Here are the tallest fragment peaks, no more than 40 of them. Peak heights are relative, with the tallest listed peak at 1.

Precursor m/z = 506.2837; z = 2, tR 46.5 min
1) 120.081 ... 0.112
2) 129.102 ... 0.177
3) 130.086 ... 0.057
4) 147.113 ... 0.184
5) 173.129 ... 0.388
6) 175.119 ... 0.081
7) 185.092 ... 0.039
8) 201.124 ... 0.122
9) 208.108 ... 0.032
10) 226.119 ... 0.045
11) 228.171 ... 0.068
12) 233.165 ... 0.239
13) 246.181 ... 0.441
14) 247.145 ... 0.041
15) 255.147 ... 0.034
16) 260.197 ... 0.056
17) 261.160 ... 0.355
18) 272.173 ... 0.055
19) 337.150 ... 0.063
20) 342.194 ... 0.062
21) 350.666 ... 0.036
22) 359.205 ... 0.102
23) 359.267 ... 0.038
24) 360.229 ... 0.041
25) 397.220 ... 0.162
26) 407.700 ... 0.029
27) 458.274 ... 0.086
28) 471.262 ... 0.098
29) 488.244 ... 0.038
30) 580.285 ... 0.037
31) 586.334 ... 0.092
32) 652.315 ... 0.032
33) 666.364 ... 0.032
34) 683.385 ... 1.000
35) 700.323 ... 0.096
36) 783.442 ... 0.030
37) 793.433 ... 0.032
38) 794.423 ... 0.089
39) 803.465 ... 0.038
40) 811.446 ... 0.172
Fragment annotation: y(1) +R (175.119), y(2) +P (272.173), y(3) +S (359.205), y(4) +V (458.274), y(5) +Q (586.334), y(6) +P (683.385), y(6)++ (342.194), y(7) +Q (811.446), b(2) +SI (201.124), y(2)-NH3 (255.147), y(6)-NH3 (666.364), y(7)-H2O (793.433), y(7)-NH3 (794.423), y(7)-H2O++ (397.220), a(2) (173.129), int. SP (185.092), int. QP (226.119)
Best match: SIQPQVSPR (prob. 99%)
Modifications: none
Elemental formula: C43H74N14O14
Calculated mass: 1010.5509 Da
Mass error: +1.9 ppm
Backbone bonds with an ion: 7 of 8
Source protein: Growth factor receptor-bound protein 10 (GRB10, Q13322)
Residues: 98-106
Species: Homo sapiens
Measured neutral mass: 1010.553 Da

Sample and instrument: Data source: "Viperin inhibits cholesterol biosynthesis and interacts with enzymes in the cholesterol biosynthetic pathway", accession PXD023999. Sample: Homo sapiens. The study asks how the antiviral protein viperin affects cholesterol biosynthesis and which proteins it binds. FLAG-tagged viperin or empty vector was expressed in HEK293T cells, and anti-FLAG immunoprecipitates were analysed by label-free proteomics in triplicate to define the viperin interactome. Sample conditions: strain: HEK293T; material: cells; genotype: 3x-FLAG-viperin overexpression; treatment: anti-FLAG pull-down; extract: anti-FLAG immunoprecipitation. The peptides come from proteins digested with trypsin. The instrument in this experiment was Orbitrap Fusion; ions were fragmented by HCD.